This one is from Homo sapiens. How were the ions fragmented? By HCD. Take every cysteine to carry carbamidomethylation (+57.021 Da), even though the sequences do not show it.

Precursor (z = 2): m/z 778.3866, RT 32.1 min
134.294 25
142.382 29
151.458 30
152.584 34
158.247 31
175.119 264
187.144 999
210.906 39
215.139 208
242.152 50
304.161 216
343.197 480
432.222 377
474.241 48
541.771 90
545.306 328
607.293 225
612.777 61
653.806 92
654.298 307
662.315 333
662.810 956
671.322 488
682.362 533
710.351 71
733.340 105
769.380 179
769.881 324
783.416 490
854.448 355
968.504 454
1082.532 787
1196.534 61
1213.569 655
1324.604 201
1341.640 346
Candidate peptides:
  TIQMNNATHLQER, probability 0.99
PTMs: none
Calculated monoisotopic mass: 1554.7573 Da
Mass error: +0.9 ppm
Bonds covered: 11 of 12
Protein match: Gamma-aminobutyric acid receptor subunit gamma-2 (GABRG2, P18507)
Position in protein: 396-408
Neutral mass: 1554.759 Da
Stretches of unproven order: T1-I2
Peak labels:
  187.144 a_2
  662.810 y_11-17^2
  1082.532 y_9
  1213.569 y_10
  682.362 y_5
  783.416 y_6
  671.322 y_11^2
  343.197 b_3
  968.504 y_8
  432.222 y_3
  854.448 y_7
  1341.640 y_11
  662.315 y_11-18^2
  545.306 y_4
  769.881 p-17^2
  175.119 y_1
  607.293 y_10^2
  304.161 y_2
  215.139 b_2
  1324.604 y_11-17
  769.380 p-18^2
  541.771 y_9^2
  1196.534 y_10-17
  242.152 internal IQ
  474.241 b_4